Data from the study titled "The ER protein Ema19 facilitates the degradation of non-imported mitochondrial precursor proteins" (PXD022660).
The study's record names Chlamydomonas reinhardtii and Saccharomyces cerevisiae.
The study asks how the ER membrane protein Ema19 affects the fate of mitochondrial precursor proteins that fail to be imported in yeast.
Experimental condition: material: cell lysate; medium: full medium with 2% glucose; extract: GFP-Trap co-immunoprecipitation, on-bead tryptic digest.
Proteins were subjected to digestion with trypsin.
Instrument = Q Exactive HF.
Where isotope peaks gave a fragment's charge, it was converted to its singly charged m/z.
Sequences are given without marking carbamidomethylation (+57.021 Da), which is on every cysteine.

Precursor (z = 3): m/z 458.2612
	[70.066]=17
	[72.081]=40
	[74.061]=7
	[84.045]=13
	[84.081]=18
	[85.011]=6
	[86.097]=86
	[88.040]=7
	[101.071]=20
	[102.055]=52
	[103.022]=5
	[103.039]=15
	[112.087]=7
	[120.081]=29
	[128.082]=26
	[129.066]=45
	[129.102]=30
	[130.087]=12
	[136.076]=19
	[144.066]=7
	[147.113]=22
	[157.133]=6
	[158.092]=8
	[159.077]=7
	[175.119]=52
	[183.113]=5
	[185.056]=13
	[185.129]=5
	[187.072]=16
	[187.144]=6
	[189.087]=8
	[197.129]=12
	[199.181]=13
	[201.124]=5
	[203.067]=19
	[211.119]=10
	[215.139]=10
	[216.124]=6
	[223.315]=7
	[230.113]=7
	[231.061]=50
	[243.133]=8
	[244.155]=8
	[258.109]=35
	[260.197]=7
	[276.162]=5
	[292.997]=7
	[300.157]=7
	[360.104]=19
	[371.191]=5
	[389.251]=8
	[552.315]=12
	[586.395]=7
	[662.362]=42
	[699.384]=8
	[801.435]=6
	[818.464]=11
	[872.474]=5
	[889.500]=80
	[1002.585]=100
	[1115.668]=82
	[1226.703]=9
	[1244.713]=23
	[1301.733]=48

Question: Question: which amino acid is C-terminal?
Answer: Arginine [R].

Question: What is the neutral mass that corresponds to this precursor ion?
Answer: The value is 1371.762 Da, the product of (m/z − 1.00728) and 3.

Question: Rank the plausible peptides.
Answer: AGELIARPGAYVR (99%)

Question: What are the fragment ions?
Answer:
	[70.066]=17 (immonium P)
	[72.081]=40 (immonium V)
	[74.061]=7 (unknown)
	[84.045]=13 (immonium E-H2O)
	[84.081]=18 (unknown)
	[85.011]=6 (unknown)
	[86.097]=86 (immonium L/I)
	[88.040]=7 (unknown)
	[101.071]=20 (a_2)
	[102.055]=52 (immonium E)
	[103.022]=5 (unknown)
	[103.039]=15 (unknown)
	[112.087]=7 (immonium R-NH3)
	[120.081]=29 (unknown)
	[128.082]=26 (unknown)
	[129.066]=45 (b_2)
	[129.102]=30 (unknown)
	[130.087]=12 (unknown)
	[136.076]=19 (immonium Y)
	[144.066]=7 (unknown)
	[147.113]=22 (unknown)
	[157.133]=6 (int IA-CO)
	[158.092]=8 (y_1-NH3)
	[159.077]=7 (int GE-CO)
	[175.119]=52 (y_1)
	[183.113]=5 (unknown)
	[185.056]=13 (unknown)
	[185.129]=5 (int IA)
	[187.072]=16 (int GE)
	[187.144]=6 (unknown)
	[189.087]=8 (unknown)
	[197.129]=12 (unknown)
	[199.181]=13 (unknown)
	[201.124]=5 (unknown)
	[203.067]=19 (unknown)
	[211.119]=10 (unknown)
	[215.139]=10 (int EL-CO)
	[216.124]=6 (unknown)
	[223.315]=7 (unknown)
	[230.113]=7 (a_3)
	[231.061]=50 (unknown)
	[243.133]=8 (int EL)
	[244.155]=8 (unknown)
	[258.109]=35 (b_3)
	[260.197]=7 (unknown)
	[276.162]=5 (unknown)
	[292.997]=7 (unknown)
	[300.157]=7 (int GEL)
	[360.104]=19 (unknown)
	[371.191]=5 (b_4)
	[389.251]=8 (unknown)
	[552.315]=12 (unknown)
	[586.395]=7 (unknown)
	[662.362]=42 (y_6)
	[699.384]=8 (unknown)
	[801.435]=6 (y_7-NH3)
	[818.464]=11 (y_7)
	[872.474]=5 (y_8-NH3)
	[889.500]=80 (y_8)
	[1002.585]=100 (y_9)
	[1115.668]=82 (y_10)
	[1226.703]=9 (y_11-H2O)
	[1244.713]=23 (y_11)
	[1301.733]=48 (y_12)